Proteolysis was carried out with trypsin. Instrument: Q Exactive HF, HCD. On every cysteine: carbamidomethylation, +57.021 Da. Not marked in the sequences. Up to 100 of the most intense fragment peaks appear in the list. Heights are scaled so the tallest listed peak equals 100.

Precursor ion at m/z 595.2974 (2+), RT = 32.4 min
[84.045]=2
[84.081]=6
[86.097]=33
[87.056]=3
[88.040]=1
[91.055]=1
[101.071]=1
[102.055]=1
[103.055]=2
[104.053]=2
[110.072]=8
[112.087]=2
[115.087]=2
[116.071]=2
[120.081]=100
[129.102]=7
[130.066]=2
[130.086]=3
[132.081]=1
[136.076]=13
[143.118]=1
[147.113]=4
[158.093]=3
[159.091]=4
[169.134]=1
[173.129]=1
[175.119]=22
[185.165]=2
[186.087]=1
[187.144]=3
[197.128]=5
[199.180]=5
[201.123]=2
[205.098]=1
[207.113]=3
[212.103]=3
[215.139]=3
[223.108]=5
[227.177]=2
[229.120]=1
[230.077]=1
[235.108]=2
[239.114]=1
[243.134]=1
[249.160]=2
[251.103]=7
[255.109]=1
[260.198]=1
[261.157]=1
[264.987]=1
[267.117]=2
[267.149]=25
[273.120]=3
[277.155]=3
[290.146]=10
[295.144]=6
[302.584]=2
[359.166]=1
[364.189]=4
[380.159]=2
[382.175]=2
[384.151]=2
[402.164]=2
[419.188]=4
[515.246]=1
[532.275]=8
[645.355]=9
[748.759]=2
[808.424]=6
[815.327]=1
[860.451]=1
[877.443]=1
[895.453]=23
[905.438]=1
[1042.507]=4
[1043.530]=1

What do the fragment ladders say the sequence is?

The precursor at m/z 595.2974, charge 2+, has a neutral mass of 1188.580 Da.

Series: y; read from: C-terminus; start: water plus a proton (19.018):
y1 175.119: +156.101 = R
y2 290.146: +115.027 = D
y3 419.188: +129.042 = E
y4 532.275: +113.087 = L/I
y5 645.355: +113.080 = L/I
y6 808.424: +163.069 = Y
y7 895.453: +87.029 = S
y8 1042.507: +147.054 = F
Going from the last y ion to the whole peptide (MH+): 147.08 = F

Take a proton (1.007) as the start and read the b series from the N-terminus:
b2 295.144: +294.137 = perhaps F + F
b3 382.175: +87.031 = S

FFSYLIEDR matches; calculated mass 1188.582 Da. The masses do not tell L from I, so that choice is not read from the ladders.

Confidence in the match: high, 99%
Fragment assignments:
175.119 → y1
290.146 → y2
419.188 → y3
532.275 → y4
645.355 → y5
808.424 → y6
895.453 → y7
1042.507 → y8
295.144 → b2
382.175 → b3
158.093 → y1-17
273.120 → y2-17
402.164 → y3-17
515.246 → y4-17
877.443 → y7-18
267.149 → a2
199.180 → internal-LI-28
207.113 → internal-FS-28
215.139 → internal-IE-28
223.108 → internal-SY-28
227.177 → internal-LI
235.108 → internal-FS
243.134 → internal-IE
249.160 → internal-YL-28
251.103 → internal-SY
277.155 → internal-YL
364.189 → internal-SYL
84.045 → Imm-E-18
86.097 → Imm-L/I
88.040 → Imm-D
102.055 → Imm-E
112.087 → Imm-R-17
120.081 → Imm-F
136.076 → Imm-Y